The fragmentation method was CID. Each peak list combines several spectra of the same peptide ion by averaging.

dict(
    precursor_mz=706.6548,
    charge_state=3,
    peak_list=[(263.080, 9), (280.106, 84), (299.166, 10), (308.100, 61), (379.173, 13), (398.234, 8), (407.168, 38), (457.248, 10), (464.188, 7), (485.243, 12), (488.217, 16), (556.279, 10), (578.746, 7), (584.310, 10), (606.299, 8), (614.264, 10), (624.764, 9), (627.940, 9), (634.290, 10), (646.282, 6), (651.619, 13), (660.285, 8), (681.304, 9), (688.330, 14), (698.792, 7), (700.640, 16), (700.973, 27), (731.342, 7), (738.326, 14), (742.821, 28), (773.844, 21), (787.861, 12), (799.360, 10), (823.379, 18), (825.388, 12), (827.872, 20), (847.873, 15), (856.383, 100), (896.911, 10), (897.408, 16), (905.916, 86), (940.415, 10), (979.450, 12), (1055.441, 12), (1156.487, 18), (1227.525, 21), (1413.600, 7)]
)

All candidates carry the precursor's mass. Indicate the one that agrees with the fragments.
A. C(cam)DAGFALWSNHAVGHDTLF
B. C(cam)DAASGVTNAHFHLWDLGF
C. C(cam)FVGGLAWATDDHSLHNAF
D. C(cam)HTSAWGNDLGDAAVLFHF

C.

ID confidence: very strong, 99%
Peak identities: 488.217: y4 | 688.330: y6 | 825.388: y7 | 940.415: y8 | 1055.441: y9 | 1156.487: y10 | 578.746: y10 2+ | 1227.525: y11 | 614.264: y11 2+ | 1413.600: y12 | 742.821: y13 2+ | 799.360: y14 2+ | 827.872: y15 2+ | 856.383: y16 2+ | 905.916: y17 2+ | 979.450: y18 2+ | 308.100: b2 | 407.168: b3 | 464.188: b4 | 634.290: b6 | 698.792: y12-NH3 2+ | 847.873: y16-NH3 2+ | 896.911: y17-H2O 2+ | 897.408: y17-NH3 2+ | 280.106: a2 | 379.173: a3 | 606.299: a6 | 700.640: prec-H2O 3+ | 700.973: prec-NH3 3+ | 299.166: internal-GGLA